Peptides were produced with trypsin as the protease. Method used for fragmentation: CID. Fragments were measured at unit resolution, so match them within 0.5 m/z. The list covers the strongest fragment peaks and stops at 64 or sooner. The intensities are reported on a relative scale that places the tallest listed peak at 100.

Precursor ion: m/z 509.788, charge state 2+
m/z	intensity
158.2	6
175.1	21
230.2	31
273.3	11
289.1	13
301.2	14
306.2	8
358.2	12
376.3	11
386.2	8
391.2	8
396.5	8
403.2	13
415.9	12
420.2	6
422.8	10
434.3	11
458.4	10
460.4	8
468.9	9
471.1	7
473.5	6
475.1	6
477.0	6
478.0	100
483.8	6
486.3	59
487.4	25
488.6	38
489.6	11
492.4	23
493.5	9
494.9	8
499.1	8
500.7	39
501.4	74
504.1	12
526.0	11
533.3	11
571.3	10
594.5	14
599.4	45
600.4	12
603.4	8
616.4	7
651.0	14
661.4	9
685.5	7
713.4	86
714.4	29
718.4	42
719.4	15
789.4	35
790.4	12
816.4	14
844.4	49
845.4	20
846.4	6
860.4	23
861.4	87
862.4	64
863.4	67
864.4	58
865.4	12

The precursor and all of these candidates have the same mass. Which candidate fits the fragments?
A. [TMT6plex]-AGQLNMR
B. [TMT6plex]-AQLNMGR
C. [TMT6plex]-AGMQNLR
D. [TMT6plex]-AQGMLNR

The answer is A. Series b and y, matched ions: 12 for A, 5 for B, 7 for C and 7 for D.

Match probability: 0.99
Peaks accounted for:
* 158.2 = y(1)-NH3
* 175.1 = y(1)
* 273.3 = a(1)
* 289.1 = y(2)-NH3
* 301.2 = b(1)
* 306.2 = y(2)
* 358.2 = b(2)
* 403.2 = y(3)-NH3
* 420.2 = y(3)
* 458.4 = a(3)
* 486.3 = b(3)
* 487.4 = b(3) M+1
* 500.7 = prec-H2O^2+
* 533.3 = y(4)
* 571.3 = a(4)
* 599.4 = b(4)
* 600.4 = b(4) M+1
* 661.4 = y(5)
* 685.5 = a(5)
* 713.4 = b(5)
* 714.4 = b(5) M+1
* 718.4 = y(6)
* 719.4 = y(6) M+1
* 844.4 = b(6)
* 845.4 = b(6) M+1